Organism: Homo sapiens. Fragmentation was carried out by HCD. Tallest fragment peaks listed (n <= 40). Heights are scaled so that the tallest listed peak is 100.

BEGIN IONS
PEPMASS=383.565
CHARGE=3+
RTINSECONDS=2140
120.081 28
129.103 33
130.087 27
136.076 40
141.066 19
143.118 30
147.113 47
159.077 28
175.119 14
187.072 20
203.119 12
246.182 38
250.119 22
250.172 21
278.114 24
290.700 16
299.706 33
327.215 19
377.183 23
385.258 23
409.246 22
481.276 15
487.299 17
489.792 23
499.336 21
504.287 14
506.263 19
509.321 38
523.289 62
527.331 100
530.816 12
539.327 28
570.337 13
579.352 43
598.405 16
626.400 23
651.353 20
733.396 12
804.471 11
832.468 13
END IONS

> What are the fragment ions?
147.11  y1 +K
246.18  y2 +V
409.25  y3 +Y
523.29  y4 +N
489.79  y8²⁺
327.22  b2 +(ac)-KR
527.33  b4 +LS
626.40  b5 +V
129.10  y1-H2O
130.09  y1-NH3
506.26  y4-NH3
804.47  y7-H2O
481.28  y8-NH3²⁺
509.32  b4-H2O
143.12  a1
499.34  a4
598.41  a5
250.12  internal-NY-CO
278.11  internal-NY
377.18  internal-VNY
136.08  imm(Y)

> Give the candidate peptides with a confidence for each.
{"(ac)-KRLSVNYVK": "99%"}

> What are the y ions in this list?
y1, y2, y3, y4 and y8.